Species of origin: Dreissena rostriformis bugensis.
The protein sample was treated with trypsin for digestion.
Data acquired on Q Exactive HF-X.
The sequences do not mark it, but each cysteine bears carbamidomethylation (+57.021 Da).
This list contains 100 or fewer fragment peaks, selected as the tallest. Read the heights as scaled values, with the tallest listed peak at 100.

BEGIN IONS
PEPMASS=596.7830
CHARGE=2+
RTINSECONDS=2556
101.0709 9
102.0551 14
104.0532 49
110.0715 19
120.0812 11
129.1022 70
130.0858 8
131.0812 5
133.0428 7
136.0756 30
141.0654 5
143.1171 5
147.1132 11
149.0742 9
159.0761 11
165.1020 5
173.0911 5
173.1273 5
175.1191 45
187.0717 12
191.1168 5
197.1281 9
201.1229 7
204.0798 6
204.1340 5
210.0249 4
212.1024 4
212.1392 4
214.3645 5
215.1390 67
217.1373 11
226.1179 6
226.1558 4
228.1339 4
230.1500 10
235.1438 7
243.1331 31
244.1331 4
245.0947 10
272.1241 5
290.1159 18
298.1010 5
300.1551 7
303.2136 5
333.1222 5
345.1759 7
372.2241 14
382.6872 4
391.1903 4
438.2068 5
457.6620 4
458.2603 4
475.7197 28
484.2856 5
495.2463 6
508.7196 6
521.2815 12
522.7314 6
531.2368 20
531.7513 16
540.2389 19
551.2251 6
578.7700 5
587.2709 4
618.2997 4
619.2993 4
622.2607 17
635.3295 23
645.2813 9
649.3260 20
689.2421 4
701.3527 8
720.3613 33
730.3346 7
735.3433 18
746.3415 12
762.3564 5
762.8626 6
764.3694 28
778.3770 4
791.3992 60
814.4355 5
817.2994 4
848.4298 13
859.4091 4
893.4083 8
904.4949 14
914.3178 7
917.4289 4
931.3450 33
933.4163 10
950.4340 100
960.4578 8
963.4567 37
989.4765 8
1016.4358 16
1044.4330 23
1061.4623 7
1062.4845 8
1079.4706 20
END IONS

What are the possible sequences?
* LEGEENSMKR | 0.99

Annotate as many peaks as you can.
m/z 175.1191: y1
m/z 303.2136: y2
m/z 521.2815: y4
m/z 635.3295: y5
m/z 764.3694: y6
m/z 382.6872: y6^2
m/z 893.4083: y7
m/z 950.4340: y8
m/z 475.7197: y8^2
m/z 1079.4706: y9
m/z 540.2389: y9^2
m/z 243.1331: b2
m/z 300.1551: b3
m/z 618.2997: y5-NH3
m/z 438.2068: y7-H2O^2
m/z 933.4163: y8-NH3
m/z 1061.4623: y9-H2O
m/z 531.2368: y9-H2O^2
m/z 215.1390: a2
m/z 333.1222: internal NSM
m/z 102.0551: imm E
m/z 104.0532: imm M

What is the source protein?
Uncharacterized protein (DPMN_148574, A0A9D4FC52, Dreissena polymorpha), residues 145 to 154.

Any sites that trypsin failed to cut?
Missed after K9; count 1.

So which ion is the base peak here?
The identity of the m/z 950.4340 peak is y8: the last 8 residues (GEENSMKR), charge 1+.

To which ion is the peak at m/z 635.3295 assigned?
That's y5 at m/z 635.3295, in other words the last 5 residues (NSMKR), charge 1+.